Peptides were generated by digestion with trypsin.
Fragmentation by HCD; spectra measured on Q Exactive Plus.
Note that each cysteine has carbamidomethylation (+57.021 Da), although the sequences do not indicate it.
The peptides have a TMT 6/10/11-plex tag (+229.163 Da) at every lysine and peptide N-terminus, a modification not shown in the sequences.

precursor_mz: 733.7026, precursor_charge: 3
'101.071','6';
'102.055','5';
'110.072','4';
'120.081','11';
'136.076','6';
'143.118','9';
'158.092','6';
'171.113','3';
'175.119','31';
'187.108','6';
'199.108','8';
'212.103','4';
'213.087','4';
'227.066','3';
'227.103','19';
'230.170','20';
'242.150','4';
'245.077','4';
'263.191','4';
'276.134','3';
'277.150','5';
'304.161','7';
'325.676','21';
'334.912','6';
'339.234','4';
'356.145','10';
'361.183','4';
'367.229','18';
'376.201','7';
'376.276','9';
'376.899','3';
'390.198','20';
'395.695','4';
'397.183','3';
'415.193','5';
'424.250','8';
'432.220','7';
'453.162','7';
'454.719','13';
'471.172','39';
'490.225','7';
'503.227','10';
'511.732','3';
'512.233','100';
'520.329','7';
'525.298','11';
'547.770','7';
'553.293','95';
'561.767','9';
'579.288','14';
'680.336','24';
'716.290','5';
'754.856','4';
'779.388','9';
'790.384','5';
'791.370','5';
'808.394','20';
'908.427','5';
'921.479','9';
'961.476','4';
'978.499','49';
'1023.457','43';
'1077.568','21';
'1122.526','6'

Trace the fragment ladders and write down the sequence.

With m/z 733.7026 and charge 3+, the precursor has a neutral mass of 2198.086 Da.

y series, reading in from the C-terminus, initial value water plus a proton (19.018):
y1 175.119: +156.101 = R
y2 304.161: +129.042 = E
y3 432.220: +128.059 = Q
y4 579.288: +147.068 = F
y5 680.336: +101.048 = T
y6 808.394: +128.058 = Q
y7 921.479: +113.085 = L/I
y8 978.499: +57.020 = G
y9 1077.568: +99.069 = V
Last y ion to MH+: 1121.53 = unidentified residues

b ladder, read from the N-terminal end, beginning with a proton (1.007):
b1 367.229: +366.222 = H with the terminal +229.16
b2 424.250: +57.021 = G
b3 553.293: +129.043 = E
b5 779.388: +226.095 = maybe E + P; order not shown
b6 908.427: +129.039 = E
b7 1023.457: +115.030 = D
b8 1122.526: +99.069 = V

That gives HGE(226.095 Da)EDVVGLQTFQER; these steps do not settle the rest. Mass does not tell L from I, so L stands for either.

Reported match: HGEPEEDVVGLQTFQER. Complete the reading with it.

PE weighs 226.095, for the gap of 226.095.
Peptide mass: 2198.081 Da (calculated).

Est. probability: 0.90
Interpreted peaks: 175.119 [y1], 304.161 [y2], 432.220 [y3], 579.288 [y4], 680.336 [y5], 808.394 [y6], 921.479 [y7], 978.499 [y8], 1077.568 [y9], 367.229 [b1], 424.250 [b2], 553.293 [b3], 277.150 [b3++], 325.676 [b4++], 779.388 [b5], 390.198 [b5++], 908.427 [b6], 454.719 [b6++], 1023.457 [b7], 512.233 [b7++], 1122.526 [b8], 561.767 [b8++], 158.092 [y1-NH3], 415.193 [y3-NH3], 790.384 [y6-H2O], 791.370 [y6-NH3], 395.695 [y6-H2O++], 961.476 [y8-NH3], 503.227 [b7-H2O++], 339.234 [a1], 525.298 [a3], 143.118 [internal-GL-CO], 171.113 [internal-GL], 199.108 [internal-EP-CO], 227.066 [internal-ED-H2O], 227.103 [internal-EP], 242.150 [internal-LQ], 245.077 [internal-ED], 276.134 [internal-FQ], 356.145 [internal-EPE], 471.172 [internal-PEED], 101.071 [imm Q], 102.055 [imm E], 110.072 [imm H], 120.081 [imm F], 230.170 [tag ion]